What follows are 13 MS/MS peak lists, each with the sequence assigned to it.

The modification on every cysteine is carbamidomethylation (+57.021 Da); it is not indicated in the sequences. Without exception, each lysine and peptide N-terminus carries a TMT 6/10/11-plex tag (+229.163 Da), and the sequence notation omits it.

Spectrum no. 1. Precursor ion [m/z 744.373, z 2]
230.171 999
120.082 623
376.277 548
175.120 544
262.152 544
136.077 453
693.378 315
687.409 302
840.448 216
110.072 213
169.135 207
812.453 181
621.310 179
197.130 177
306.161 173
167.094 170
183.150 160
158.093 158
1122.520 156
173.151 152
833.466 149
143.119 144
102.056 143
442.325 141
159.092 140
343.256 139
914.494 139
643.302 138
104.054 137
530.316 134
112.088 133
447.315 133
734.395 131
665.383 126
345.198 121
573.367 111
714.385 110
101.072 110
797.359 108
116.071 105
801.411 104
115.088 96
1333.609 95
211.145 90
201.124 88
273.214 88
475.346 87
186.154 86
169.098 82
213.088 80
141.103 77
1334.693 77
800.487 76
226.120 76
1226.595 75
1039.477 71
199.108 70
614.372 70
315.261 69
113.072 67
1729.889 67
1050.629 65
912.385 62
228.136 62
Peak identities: 230.171 = intact tag, 120.082 = Imm-F, 175.120 = y1, 262.152 = y2, 621.310 = b3, 158.093 = y1-NH3, 833.466 = b5, 102.056 = Imm-E, 104.054 = Imm-M, 112.088 = Imm-R-NH3, 734.395 = b4, 345.198 = b1, 1226.595 = b8
Proposed sequence: DFEIVMFDSR [secure]
Calculated mass: 1486.7329 Da; Explained intensity: 36%; Organism: Cupriavidus necator

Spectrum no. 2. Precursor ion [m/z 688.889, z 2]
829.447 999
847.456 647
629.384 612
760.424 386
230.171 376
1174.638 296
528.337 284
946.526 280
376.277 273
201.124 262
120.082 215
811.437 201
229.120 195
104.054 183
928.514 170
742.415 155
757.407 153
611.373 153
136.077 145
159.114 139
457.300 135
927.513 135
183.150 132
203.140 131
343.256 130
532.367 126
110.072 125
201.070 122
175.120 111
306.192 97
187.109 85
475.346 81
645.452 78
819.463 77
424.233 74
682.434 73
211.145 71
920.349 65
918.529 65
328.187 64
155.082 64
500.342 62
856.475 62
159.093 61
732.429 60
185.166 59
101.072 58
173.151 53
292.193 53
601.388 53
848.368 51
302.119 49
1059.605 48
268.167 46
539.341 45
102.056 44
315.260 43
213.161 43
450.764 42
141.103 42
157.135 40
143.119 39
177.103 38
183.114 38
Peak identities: 829.447 = b6-H2O, 847.456 = b6, 629.384 = b4, 760.424 = b5, 230.171 = intact tag, 1174.638 = b9, 528.337 = b3, 946.526 = b7, 201.124 = internal LD-CO, 229.120 = internal LD, 104.054 = Imm-M, 928.514 = b7-H2O, 742.415 = b5-H2O, 611.373 = b4-H2O, 159.114 = internal SV-CO, 457.300 = b2, 203.140 = y2, 343.256 = b1, 187.109 = internal SV, 819.463 = a6, 918.529 = a7, 328.187 = internal VLD, 500.342 = a3, 732.429 = a5, 185.166 = internal VL-CO, 601.388 = a4, 1059.605 = b8, 315.260 = a1, 213.161 = internal VL
Proposed sequence: LNATMSVLDLA [secure]
Calculated mass: 1375.7584 Da; Explained intensity: 67%; Organism: Cupriavidus necator

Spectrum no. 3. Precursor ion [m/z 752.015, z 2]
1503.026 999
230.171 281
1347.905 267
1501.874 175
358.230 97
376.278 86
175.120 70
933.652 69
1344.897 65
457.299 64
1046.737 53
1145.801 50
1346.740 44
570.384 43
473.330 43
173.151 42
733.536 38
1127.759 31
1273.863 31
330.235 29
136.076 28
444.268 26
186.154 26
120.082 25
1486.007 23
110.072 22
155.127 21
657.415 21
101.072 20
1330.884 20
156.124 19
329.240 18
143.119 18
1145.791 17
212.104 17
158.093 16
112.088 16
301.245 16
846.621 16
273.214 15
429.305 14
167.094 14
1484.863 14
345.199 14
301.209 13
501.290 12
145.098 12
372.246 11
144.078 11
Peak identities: 1503.026 = prec, 230.171 = intact tag, 358.230 = b1, 376.278 = y1, 933.652 = y4, 457.299 = b2, 1046.737 = y5, 1145.801 = y6, 570.384 = b3, 733.536 = y2, 1127.759 = b6, 330.235 = a1, 657.415 = b4, 101.072 = Imm-Q, 846.621 = y3, 429.305 = a2
Proposed sequence: QVISIKK [secure]
Calculated mass: 1502.0164 Da; Explained intensity: 62%; Organism: Cupriavidus necator

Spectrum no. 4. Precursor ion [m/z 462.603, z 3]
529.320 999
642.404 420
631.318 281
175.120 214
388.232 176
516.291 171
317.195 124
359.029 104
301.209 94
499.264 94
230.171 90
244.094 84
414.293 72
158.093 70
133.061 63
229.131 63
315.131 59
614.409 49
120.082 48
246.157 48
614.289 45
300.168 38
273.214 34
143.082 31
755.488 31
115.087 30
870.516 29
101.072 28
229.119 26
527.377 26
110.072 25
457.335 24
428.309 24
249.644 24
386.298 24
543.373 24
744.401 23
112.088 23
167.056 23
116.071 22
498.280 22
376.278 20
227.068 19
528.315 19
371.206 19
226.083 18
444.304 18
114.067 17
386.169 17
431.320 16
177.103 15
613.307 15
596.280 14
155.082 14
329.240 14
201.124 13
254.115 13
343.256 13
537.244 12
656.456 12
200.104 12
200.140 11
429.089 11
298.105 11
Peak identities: 529.320 = b3, 642.404 = b4, 631.318 = y6, 175.120 = y1, 388.232 = y4, 516.291 = y5, 317.195 = y3, 301.209 = b1, 499.264 = y5-NH3, 230.171 = intact tag, 244.094 = internal DQ, 414.293 = b2, 158.093 = y1-NH3, 229.131 = y2-NH3, 315.131 = internal DQA, 614.409 = a4, 246.157 = y2, 614.289 = y6-NH3, 300.168 = y3-NH3, 273.214 = a1, 143.082 = internal AA, 755.488 = b5, 115.087 = internal AA-CO, 870.516 = b6, 101.072 = Imm-Q, 229.119 = internal ID, 386.298 = a2, 744.401 = y7, 112.088 = Imm-R-NH3, 371.206 = y4-NH3, 386.169 = internal DQAA, 613.307 = y6-H2O, 201.124 = internal ID-CO, 200.104 = internal QA
Proposed sequence: AIDLIDQAAAR [secure]
Calculated mass: 1384.7877 Da; Explained intensity: 84%; Organism: Cupriavidus necator

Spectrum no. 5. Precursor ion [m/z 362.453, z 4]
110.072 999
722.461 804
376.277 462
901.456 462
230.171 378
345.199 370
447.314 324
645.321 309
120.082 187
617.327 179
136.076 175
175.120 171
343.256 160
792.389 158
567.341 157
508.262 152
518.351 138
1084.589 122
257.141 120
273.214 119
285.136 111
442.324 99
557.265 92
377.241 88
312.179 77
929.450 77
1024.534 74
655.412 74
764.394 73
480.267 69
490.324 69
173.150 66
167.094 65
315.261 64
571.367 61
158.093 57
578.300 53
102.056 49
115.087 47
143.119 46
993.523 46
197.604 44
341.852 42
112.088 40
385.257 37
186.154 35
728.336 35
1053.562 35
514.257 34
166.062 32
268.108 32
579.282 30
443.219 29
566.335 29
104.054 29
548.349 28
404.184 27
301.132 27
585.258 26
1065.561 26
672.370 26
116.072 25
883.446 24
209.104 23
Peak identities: 110.072 = Imm-H, 376.277 = y1, 901.456 = a5, 230.171 = intact tag, 345.199 = b1, 447.314 = y2, 645.321 = b3, 120.082 = Imm-F, 617.327 = a3, 136.076 = Imm-Y, 792.389 = b4, 508.262 = b2, 518.351 = y3, 257.141 = internal HF-CO, 285.136 = internal HF, 929.450 = b5, 655.412 = y4, 764.394 = a4, 480.267 = a2, 301.132 = internal YH, 585.258 = internal YHFH, 209.104 = internal HA
Proposed sequence: DYHFHAAK [secure]
Calculated mass: 1445.7821 Da; Explained intensity: 60%; Organism: Cupriavidus necator

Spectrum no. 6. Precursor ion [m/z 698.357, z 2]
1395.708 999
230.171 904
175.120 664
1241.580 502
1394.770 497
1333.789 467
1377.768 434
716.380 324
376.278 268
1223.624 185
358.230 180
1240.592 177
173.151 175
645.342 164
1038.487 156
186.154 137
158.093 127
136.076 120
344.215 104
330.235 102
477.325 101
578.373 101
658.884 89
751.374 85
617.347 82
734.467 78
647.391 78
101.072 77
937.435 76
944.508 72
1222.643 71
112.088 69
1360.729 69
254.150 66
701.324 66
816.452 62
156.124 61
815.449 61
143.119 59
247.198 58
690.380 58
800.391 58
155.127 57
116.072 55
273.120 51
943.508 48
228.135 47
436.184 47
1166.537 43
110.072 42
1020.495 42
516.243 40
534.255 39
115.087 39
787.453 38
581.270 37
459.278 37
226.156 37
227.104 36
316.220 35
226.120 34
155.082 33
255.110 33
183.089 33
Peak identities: 1395.708 = prec, 230.171 = intact tag, 175.120 = y1, 716.380 = b5, 358.230 = b1, 645.342 = b4, 1038.487 = y9, 158.093 = y1-NH3, 136.076 = Imm-Y, 330.235 = a1, 751.374 = y6, 617.347 = a4, 101.072 = Imm-Q, 937.435 = y8, 112.088 = Imm-R-NH3, 816.452 = b6 13C, 815.449 = b6, 273.120 = y2-NH3, 943.508 = b7, 436.184 = y3-NH3, 787.453 = a6, 581.270 = y4, 459.278 = b2
Proposed sequence: QTGEAVQYDR [secure]
Calculated mass: 1394.6993 Da; Explained intensity: 49%; Organism: Cupriavidus necator

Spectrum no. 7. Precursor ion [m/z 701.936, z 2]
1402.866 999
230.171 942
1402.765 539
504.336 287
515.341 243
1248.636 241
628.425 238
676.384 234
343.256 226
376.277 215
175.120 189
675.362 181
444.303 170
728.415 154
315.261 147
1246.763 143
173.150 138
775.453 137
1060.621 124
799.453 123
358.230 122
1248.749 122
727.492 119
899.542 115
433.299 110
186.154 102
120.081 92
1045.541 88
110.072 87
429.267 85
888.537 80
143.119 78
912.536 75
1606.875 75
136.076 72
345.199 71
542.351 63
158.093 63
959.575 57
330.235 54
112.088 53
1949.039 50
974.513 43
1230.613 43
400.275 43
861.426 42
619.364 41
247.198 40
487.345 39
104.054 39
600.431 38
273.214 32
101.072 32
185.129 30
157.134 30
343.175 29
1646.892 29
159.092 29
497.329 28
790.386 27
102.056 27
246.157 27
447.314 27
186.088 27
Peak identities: 1402.866 = prec, 230.171 = intact tag, 504.336 = y3, 515.341 = b3, 628.425 = b4, 676.384 = y5, 343.256 = b1, 376.277 = y1, 444.303 = b2, 315.261 = a1, 775.453 = y6, 1060.621 = y9, 727.492 = b5, 899.542 = b7, 433.299 = y2, 888.537 = y7, 959.575 = y8, 619.364 = y4, 487.345 = a3, 600.431 = a4, 497.329 = b3-H2O
Proposed sequence: LTALVGDAGK [secure]
Calculated mass: 1401.8597 Da; Explained intensity: 56%; Organism: Cupriavidus necator

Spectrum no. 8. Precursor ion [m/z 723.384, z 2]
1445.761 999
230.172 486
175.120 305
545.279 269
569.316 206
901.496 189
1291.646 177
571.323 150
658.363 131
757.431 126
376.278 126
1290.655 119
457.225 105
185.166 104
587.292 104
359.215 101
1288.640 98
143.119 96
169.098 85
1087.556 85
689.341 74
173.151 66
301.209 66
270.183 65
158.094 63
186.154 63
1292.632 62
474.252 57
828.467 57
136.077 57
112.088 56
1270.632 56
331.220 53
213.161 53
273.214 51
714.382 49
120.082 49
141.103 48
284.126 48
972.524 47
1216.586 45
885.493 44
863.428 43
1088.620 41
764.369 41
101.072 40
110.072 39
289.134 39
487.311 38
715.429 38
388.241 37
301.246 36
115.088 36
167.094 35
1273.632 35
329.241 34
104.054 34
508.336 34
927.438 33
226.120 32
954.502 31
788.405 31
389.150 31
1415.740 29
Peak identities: 1445.761 = prec, 230.172 = intact tag, 175.120 = y1, 545.279 = b3, 901.496 = y9, 658.363 = b4, 757.431 = b5, 457.225 = y4-NH3, 359.215 = b1, 1087.556 = y11, 689.341 = y7, 158.094 = y1-NH3, 474.252 = y4, 828.467 = b6, 112.088 = Imm-R-NH3, 331.220 = a1, 714.382 = prec-H2O^2, 972.524 = b8, 885.493 = b7, 289.134 = y2-NH3, 104.054 = Imm-M, 954.502 = b8-H2O, 788.405 = y8
Proposed sequence: EADLVAGSPAMR [secure]
Calculated mass: 1444.7547 Da; Explained intensity: 56%; Organism: Cupriavidus necator

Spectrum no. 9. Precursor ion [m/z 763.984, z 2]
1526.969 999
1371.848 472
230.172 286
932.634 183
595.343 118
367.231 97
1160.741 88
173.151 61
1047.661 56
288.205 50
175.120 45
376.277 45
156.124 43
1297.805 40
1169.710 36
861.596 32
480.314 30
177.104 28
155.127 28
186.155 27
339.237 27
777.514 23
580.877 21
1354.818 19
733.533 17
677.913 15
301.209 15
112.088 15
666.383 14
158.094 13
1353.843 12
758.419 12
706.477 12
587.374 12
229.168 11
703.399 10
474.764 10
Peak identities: 1526.969 = prec, 230.172 = intact tag, 932.634 = y5, 595.343 = b3, 367.231 = b1, 1160.741 = y7, 1047.661 = y6, 376.277 = y1, 861.596 = y4, 480.314 = b2, 339.237 = a1, 580.877 = y7^2, 733.533 = y2, 666.383 = b4
Proposed sequence: HLDAGAKK [secure]
Calculated mass: 1525.9549 Da; Explained intensity: 67%; Organism: Cupriavidus necator

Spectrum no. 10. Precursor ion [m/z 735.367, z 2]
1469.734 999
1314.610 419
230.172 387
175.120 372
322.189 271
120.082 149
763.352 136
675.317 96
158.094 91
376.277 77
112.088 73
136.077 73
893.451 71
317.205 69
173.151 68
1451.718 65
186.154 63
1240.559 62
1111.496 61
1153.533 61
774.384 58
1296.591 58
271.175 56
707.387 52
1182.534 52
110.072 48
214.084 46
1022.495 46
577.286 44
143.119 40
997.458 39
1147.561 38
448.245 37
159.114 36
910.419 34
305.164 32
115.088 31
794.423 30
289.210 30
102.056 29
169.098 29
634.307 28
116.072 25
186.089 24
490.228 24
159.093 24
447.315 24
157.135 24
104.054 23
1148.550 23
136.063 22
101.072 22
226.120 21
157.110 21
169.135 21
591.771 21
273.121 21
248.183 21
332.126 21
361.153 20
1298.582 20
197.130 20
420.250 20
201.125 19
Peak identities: 1469.734 = prec, 230.172 = intact tag, 175.120 = y1, 120.082 = Imm-F, 763.352 = b5, 158.094 = y1-NH3, 112.088 = Imm-R-NH3, 893.451 = y8, 317.205 = b1, 1111.496 = b8, 1153.533 = y10, 271.175 = y2-NH3, 707.387 = y6, 1182.534 = b9, 1022.495 = y9, 577.286 = b3, 997.458 = b7, 448.245 = b2, 910.419 = b6, 289.210 = a1, 102.056 = Imm-E, 634.307 = b4, 104.054 = Imm-M, 157.110 = y1-H2O, 273.121 = internal SNA, 420.250 = a2
Proposed sequence: SMEGEFSNAIR [secure]
Calculated mass: 1468.7183 Da; Explained intensity: 60%; Organism: Cupriavidus necator

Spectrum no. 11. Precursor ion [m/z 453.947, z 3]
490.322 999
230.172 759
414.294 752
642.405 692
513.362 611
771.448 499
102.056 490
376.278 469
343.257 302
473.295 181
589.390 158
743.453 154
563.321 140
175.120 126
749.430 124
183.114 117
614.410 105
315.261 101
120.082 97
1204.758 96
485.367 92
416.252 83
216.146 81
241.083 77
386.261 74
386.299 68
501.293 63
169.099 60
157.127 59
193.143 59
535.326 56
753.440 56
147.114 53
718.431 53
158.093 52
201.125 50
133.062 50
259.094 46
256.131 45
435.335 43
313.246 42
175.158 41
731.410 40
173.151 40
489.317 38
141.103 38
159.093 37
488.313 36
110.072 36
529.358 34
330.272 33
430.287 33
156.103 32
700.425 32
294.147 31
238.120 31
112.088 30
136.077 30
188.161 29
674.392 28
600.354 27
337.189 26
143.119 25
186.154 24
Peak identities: 490.322 = y2, 230.172 = intact tag, 414.294 = b2, 642.405 = b4, 513.362 = b3, 771.448 = b5, 102.056 = Imm-E, 376.278 = y1, 343.257 = b1, 473.295 = y2-NH3, 589.390 = y3, 743.453 = a5, 614.410 = a4, 315.261 = a1, 485.367 = a3, 241.083 = internal EE-H2O, 386.299 = a2, 753.440 = b5-H2O, 718.431 = y4, 259.094 = internal EE, 700.425 = y4-H2O
Proposed sequence: LAVEEVNK [secure]
Calculated mass: 1358.8175 Da; Explained intensity: 74%; Organism: Cupriavidus necator

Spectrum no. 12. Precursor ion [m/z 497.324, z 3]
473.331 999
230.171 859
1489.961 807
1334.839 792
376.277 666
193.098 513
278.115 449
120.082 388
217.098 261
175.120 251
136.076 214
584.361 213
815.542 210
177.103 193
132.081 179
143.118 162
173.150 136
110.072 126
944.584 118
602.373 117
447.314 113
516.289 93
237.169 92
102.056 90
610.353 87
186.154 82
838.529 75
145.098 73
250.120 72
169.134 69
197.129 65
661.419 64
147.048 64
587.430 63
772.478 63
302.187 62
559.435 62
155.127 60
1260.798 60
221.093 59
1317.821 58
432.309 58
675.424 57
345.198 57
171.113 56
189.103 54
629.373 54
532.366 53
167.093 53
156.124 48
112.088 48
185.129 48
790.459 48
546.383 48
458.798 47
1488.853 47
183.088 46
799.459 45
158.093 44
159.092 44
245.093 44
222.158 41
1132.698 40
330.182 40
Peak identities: 230.171 = intact tag, 1489.961 = prec, 376.277 = y1, 815.542 = b3, 944.584 = b4, 447.314 = y2, 102.056 = Imm-E, 587.430 = b1, 559.435 = a1, 675.424 = y4, 790.459 = y5, 546.383 = y3
Proposed sequence: KLDEVAK [probable]
Calculated mass: 1488.9484 Da; Explained intensity: 31%; Organism: Cupriavidus necator

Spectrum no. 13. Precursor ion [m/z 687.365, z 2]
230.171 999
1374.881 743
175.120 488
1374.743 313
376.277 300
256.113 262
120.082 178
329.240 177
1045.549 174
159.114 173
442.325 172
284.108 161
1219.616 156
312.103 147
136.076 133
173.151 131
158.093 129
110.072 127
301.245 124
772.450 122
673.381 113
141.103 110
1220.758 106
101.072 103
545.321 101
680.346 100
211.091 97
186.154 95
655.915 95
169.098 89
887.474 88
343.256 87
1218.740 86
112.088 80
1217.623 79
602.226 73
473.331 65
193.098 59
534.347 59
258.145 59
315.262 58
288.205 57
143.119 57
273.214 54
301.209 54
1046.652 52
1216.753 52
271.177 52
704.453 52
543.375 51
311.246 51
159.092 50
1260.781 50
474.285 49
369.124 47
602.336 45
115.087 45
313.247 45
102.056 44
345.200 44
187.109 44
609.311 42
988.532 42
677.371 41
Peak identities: 230.171 = intact tag, 175.120 = y1, 120.082 = Imm-F, 136.076 = Imm-Y, 158.093 = y1-NH3, 680.346 = b4, 112.088 = Imm-R-NH3, 102.056 = Imm-E, 609.311 = b3, 677.371 = y6-NH3
Proposed sequence: SEYAFSVSVR [probable]
Calculated mass: 1372.7190 Da; Explained intensity: 27%; Organism: Cupriavidus necator

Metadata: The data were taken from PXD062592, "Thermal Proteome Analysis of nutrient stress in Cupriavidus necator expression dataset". Sample origin: Cupriavidus necator H16. Cells lysed in urea or heated over a 30–100 °C gradient then lysed; tryptic digestion, TMT-10plex labelling for thermal profiling; nano-LC C18, 300 min gradient; Q Exactive positive mode, top-12 DDA HCD; MaxQuant search. Digest: trypsin. Spectra from Q Exactive. Peaks come from MaxQuant's processed lists, in which most multiply charged fragments are given as 1+.